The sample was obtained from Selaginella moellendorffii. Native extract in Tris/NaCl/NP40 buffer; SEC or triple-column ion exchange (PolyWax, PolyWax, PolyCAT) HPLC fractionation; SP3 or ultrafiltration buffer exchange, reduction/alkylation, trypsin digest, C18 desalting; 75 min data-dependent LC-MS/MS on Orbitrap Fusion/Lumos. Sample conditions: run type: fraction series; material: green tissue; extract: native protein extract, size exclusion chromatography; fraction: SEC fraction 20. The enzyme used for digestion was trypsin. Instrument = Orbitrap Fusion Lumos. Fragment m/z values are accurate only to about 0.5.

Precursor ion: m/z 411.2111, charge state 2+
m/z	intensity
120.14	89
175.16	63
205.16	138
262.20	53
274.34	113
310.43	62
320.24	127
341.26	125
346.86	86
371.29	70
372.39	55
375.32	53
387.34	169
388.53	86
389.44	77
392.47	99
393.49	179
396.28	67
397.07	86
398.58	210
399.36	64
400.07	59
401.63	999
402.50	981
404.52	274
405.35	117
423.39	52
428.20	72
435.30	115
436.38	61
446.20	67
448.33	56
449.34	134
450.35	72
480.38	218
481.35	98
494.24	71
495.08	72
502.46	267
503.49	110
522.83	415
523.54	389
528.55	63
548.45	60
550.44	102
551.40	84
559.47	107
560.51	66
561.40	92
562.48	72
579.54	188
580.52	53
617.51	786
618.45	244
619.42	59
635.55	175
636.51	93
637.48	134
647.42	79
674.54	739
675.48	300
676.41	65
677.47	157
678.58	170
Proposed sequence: FGDDLVR (99%)
Modified residues: none
Formula: C36H56N10O12
Calculated mass: 820.4079 Da
Error: -0.3 ppm
Intensity explained: 31%
Bonds covered: 6 of 6
Species: Selaginella moellendorffii
Fragment assignments: y1 at 175.16; y2 at 274.34; y3 at 387.34; y4 at 502.46; y5 at 617.51; y6 at 674.54; b2 at 205.16; b3 at 320.24; b4 at 435.30; b5 at 548.45; b6 at 647.42; y4 13C at 503.49; y5 13C at 618.45; y6 13C at 675.48